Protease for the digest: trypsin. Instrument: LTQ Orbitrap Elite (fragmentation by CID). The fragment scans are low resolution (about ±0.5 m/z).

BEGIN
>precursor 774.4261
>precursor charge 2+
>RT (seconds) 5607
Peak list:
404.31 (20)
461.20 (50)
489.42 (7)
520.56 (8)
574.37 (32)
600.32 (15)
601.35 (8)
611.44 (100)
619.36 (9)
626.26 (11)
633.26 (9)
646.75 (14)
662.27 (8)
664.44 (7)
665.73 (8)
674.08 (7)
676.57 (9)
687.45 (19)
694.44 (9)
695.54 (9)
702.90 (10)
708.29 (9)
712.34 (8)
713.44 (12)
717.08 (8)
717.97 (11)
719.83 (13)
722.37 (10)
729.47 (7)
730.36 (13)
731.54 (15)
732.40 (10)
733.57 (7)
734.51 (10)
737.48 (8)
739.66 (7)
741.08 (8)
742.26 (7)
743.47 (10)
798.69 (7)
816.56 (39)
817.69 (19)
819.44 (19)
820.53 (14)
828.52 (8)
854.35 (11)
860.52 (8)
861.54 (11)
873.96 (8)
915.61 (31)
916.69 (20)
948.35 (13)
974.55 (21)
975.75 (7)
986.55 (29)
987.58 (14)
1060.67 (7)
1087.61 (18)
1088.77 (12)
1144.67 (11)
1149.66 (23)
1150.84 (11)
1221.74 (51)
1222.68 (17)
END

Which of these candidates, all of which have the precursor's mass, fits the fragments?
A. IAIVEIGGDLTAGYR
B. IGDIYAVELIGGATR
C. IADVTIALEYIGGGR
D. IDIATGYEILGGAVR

Option B.

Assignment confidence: very high, 99%
Fragment matches:
y4: 404.31
y5: 461.20
y6: 574.37
b6: 633.26
y7: 687.45
y14++: 717.97
y8: 816.56
y8 iso1: 817.69
b8: 861.54
y9: 915.61
y9 iso1: 916.69
b9: 974.55
y10: 986.55
y10 iso1: 987.58
b10: 1087.61
b10 iso1: 1088.77
b11: 1144.67
y11: 1149.66
y11 iso1: 1150.84